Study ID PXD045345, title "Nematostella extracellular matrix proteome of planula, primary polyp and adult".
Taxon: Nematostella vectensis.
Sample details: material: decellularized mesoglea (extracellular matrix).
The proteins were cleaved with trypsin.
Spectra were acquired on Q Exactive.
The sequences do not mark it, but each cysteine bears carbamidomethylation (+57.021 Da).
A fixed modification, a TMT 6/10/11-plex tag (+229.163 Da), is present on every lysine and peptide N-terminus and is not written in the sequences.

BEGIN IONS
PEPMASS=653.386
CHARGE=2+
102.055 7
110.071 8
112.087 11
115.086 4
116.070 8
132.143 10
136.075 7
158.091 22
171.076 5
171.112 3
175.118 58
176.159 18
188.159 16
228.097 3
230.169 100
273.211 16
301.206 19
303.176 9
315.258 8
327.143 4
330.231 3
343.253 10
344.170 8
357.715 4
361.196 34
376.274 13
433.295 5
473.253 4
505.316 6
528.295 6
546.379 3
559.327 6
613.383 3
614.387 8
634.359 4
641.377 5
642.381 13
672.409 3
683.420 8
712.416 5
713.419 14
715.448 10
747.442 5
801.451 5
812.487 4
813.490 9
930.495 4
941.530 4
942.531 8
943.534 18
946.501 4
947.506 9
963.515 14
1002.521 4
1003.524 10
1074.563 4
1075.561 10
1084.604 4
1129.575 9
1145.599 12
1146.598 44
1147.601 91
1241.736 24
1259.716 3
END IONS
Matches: {"LSEIEEK": "weak, 45%", "ISELEEK": "weak, 45%"}
Measured neutral mass: 1304.757 Da
Fragment ions (best match): imm E (102.055), cleaved tag (230.169), a1 (315.258), b1 (343.253), y1 (376.274), y6-H2O²⁺ (473.253), y2 (505.316), b3 (559.327), y3 (634.359), b4 (672.409), y4 (747.442), b5 (801.451), b6 (930.495), y6 (963.515)